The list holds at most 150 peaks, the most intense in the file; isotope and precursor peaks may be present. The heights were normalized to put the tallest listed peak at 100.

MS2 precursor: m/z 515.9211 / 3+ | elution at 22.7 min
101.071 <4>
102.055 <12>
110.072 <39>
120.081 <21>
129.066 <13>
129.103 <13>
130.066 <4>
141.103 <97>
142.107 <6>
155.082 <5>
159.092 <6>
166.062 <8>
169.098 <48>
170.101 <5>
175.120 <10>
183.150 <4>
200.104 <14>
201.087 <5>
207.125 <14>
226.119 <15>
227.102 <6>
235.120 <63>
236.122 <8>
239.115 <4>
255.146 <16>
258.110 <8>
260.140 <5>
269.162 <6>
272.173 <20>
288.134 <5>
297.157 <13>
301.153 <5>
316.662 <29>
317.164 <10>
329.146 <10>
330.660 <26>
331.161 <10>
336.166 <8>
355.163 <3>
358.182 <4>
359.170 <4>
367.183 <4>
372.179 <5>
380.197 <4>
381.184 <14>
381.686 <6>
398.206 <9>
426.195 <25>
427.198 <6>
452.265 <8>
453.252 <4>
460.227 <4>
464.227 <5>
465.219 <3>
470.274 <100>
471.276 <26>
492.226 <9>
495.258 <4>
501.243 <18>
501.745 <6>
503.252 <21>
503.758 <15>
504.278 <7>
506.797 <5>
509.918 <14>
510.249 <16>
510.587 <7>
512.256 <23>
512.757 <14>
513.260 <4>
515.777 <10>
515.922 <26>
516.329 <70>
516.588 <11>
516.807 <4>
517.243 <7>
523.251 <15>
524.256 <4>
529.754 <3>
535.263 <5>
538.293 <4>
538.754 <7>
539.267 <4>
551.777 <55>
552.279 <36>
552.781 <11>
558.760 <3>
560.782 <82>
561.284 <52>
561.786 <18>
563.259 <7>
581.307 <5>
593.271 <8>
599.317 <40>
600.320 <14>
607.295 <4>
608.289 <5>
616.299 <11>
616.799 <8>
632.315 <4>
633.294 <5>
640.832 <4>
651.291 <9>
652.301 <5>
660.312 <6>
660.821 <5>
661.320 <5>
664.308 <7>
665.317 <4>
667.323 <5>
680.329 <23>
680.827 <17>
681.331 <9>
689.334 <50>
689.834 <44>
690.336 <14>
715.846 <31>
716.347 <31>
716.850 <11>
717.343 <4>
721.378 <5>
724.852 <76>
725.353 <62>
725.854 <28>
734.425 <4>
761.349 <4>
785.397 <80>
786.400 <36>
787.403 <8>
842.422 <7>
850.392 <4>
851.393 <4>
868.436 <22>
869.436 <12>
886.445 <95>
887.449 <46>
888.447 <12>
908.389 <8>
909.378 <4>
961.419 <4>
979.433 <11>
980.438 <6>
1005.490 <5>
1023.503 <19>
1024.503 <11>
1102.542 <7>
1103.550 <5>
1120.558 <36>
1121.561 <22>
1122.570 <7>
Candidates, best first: {"PAGAEPHTWEPTPR": "99%"}
Backbone bonds with an ion: 12 of 13 | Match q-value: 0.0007 | Protein: Zinc transport system substrate-binding protein (SAMN02745219_02043, A0A1M6HM04) | Observed mass: 1544.741 Da | Specificity: one end was not made by the enzyme | Stretches of unproven order: P11-T12
Labelled peaks: internal-AG-CO at 101.071, Imm-E at 102.055, Imm-H at 110.072, internal-AG at 129.066, a_2+ at 141.103, a_2+ isotope at 142.107, Imm-W at 159.092, b_2+ at 169.098, b_2+ isotope at 170.101, y_1+ at 175.120, internal-AGA at 200.104, internal-AE at 201.087, internal-PH-CO at 207.125, b_3+ at 226.119, internal-EP at 227.102, internal-PH at 235.120, internal-PH isotope at 236.122, internal-HT at 239.115, y_2-NH3+ at 255.146, internal-GAE at 258.110, internal-TW-CO at 260.140, a_4+ at 269.162, y_2+ at 272.173, internal-TW at 288.134, b_4+ at 297.157, internal-AGAE at 329.146, b_7++ at 330.660, b_7++ isotope at 331.161, internal-PHT at 336.166, internal-GAEP at 355.163, b_8-H2O++ at 372.179, b_8++ at 381.184, b_8++ isotope at 381.686, a_5+ at 398.206, b_5+ at 426.195, b_5+ isotope at 427.198, y_4-H2O+ at 452.265, y_4-NH3+ at 453.252, b_9-H2O++ at 465.219, y_4+ at 470.274, y_4+ isotope at 471.276, a_6+ at 495.258, y_8-H2O++ at 503.252, p-H2O+++ at 509.918, p-NH3+++ at 510.249, p-NH3+++ isotope at 510.587, y_8++ at 512.256, y_8++ isotope at 512.757, y_8++ 2nd isotope at 513.260, p+++ at 515.922, b_6+ at 523.251, b_6+ isotope at 524.256, y_9-H2O++ at 551.777, y_9-H2O++ isotope at 552.279, y_9-H2O++ 2nd isotope at 552.781, y_9++ at 560.782, y_9++ isotope at 561.284, y_9++ 2nd isotope at 561.786, y_5-H2O+ at 581.307, y_5+ at 599.317, y_5+ isotope at 600.320, y_10-H2O++ at 616.299, y_10-H2O++ isotope at 616.799, a_7+ at 632.315, internal-PHTWE at 651.291, b_7+ at 660.312, b_7+ isotope at 661.320, y_12-H2O++ at 680.329, y_12-H2O++ isotope at 680.827, y_12-H2O++ 2nd isotope at 681.331, y_12++ at 689.334, y_12++ isotope at 689.834, y_12++ 2nd isotope at 690.336, y_13-H2O++ at 715.846, y_13-H2O++ isotope at 716.347, y_13-H2O++ 2nd isotope at 716.850, y_13++ at 724.852, y_13++ isotope at 725.353, y_13++ 2nd isotope at 725.854, y_6+ at 785.397, y_6+ isotope at 786.400, y_6+ 2nd isotope at 787.403, y_7-H2O+ at 868.436, y_7-H2O+ isotope at 869.436, y_7+ at 886.445, y_7+ isotope at 887.449, y_7+ 2nd isotope at 888.447, y_8-H2O+ at 1005.490, y_8+ at 1023.503, y_8+ isotope at 1024.503, y_9-H2O+ at 1102.542, y_9-H2O+ isotope at 1103.550, y_9+ at 1120.558, y_9+ isotope at 1121.561, y_9+ 2nd isotope at 1122.570

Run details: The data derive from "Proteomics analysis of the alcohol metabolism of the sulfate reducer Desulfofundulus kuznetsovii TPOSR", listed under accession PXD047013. The sample was prepared from Desulfofundulus sp. TPOSR. The sample: strain: TPOSR (DSM 110707); genome: GCF_011393055.1; material: cells; treatment: lactate (20 mM) as electron donor; time: mid-exponential phase. Digestion protease: trypsin. Recorded with HCD fragmentation (instrument: Orbitrap Exploris 480).